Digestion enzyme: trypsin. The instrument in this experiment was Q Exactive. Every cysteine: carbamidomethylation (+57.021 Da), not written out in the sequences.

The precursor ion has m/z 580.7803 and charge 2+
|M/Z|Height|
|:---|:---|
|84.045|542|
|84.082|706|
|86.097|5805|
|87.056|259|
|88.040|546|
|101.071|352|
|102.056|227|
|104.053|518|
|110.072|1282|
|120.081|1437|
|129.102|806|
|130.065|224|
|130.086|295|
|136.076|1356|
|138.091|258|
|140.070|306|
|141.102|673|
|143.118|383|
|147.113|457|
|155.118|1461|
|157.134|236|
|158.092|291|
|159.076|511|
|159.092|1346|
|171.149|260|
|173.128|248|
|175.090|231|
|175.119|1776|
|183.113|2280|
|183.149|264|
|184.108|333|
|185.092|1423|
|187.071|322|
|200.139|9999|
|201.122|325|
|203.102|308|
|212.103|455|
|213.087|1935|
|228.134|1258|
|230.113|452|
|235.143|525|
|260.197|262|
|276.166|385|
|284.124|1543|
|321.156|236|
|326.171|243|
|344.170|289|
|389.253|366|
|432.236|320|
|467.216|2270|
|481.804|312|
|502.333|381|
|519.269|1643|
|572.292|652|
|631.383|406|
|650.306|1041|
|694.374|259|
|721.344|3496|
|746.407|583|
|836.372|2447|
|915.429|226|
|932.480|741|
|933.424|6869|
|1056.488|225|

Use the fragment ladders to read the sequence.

Precursor at m/z 580.7803 and 2+, hence neutral mass 1159.546 Da.

The y ladder begins at 19.018 (water plus a proton) and is read from the C-terminus:
y1 175.119: +156.101 = R
y3 432.236: +257.117 = a gap, perhaps A + W, or E + Q
y4 519.269: +87.033 = S
y5 650.306: +131.037 = M
y6 721.344: +71.038 = A
y7 836.372: +115.028 = D
y8 933.424: +97.052 = P
Last y ion to whole peptide (MH+): 227.13 = a gap, perhaps A + R, or L/I + N, or Q + V

The steps fix [227.13 Da]PDAMS[257.117 Da]R, where a mass stands for residues that they leave open.

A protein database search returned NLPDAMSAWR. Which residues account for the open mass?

227.13: NL, 227.127 by calculation
257.117: AW, 257.116 by calculation
Calculated mass 1159.544 Da; observed 1159.546 Da.

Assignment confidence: high, 99%
Labelled peaks: 175.12 [y1 +R]; 432.24 [y3 +AW]; 519.27 [y4 +S]; 650.31 [y5 +M]; 721.34 [y6 +A]; 836.37 [y7 +D]; 933.42 [y8 +P]; 467.22 [y8^2]; 228.13 [b2 +NL]; 158.09 [y1-NH3]; 344.17 [y2-NH3]; 87.06 [a1]; 200.14 [a2]; 159.08 [int. SA]; 185.09 [int. PD-CO]; 187.07 [int. DA]; 213.09 [int. PD]; 284.12 [int. PDA]; 326.17 [int. LPD]; 86.10 [imm(L/I)]; 88.04 [imm(D)]; 104.05 [imm(M)]; 159.09 [imm(W)]